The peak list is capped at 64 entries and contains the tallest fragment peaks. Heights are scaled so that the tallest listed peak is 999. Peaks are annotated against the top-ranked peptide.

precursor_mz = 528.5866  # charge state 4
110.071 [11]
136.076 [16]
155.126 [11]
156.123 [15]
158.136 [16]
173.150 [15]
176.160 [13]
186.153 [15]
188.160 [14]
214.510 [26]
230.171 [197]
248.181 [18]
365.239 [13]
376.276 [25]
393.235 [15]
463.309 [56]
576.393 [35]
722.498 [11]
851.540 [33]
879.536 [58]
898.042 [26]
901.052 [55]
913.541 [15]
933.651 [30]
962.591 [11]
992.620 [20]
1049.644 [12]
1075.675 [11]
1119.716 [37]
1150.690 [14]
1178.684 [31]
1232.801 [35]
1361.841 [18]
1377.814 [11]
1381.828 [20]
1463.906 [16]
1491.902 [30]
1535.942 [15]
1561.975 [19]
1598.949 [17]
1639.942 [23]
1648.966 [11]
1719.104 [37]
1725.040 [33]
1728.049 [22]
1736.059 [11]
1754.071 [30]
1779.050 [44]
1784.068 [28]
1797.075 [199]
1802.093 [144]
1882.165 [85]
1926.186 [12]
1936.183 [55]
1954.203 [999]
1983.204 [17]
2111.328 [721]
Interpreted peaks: {"136.08": "imm(Y)", "230.17": "intact tag", "365.24": "a1", "376.28": "y1", "393.24": "b1", "463.31": "y2", "576.39": "y3", "722.50": "a2", "851.54": "a3", "879.54": "b3", "933.65": "y4", "992.62": "b4", "1049.64": "b5", "1119.72": "y6", "1150.69": "a6", "1178.68": "b6", "1232.80": "y7", "1361.84": "y8", "1535.94": "b7", "1719.10": "y9", "1736.06": "b9", "2111.33": "parent"}
Best candidate: [+229.1629]-YK[+229.1629]ELGEK[+229.1629]LSK[+229.1629]
Assignment confidence: 90%
Other candidates: nothing close
Mods: a TMT 6/10/11-plex tag on the N-terminus, a TMT 6/10/11-plex tag on K2, a TMT 6/10/11-plex tag on K7 and a TMT 6/10/11-plex tag on K10; Formula: C86[13C]16H171N17[15N]4O25; Precursor error: -0.0 ppm; Matched intensity: 41%; Bond coverage: 9 of 9; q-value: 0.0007; Organism: Homo sapiens

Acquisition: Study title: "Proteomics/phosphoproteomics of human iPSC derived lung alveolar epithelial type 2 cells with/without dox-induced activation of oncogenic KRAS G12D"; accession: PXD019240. The material is from Homo sapiens. Recorded for this sample: strain: iPSC line with NKX2-1 GFP and SFTPC tdTomato reporters; material: iPSC-derived alveolar epithelial type 2 cells; genotype: doxycycline-inducible KRAS G12D in AAVS1; extract: whole proteome; tmt mix: doxycycline vs vehicle. Cleavage enzyme: trypsin. Data were collected on Q Exactive HF-X. Multiply charged fragments may be listed at their singly charged m/z, since the data were charge-deconvoluted.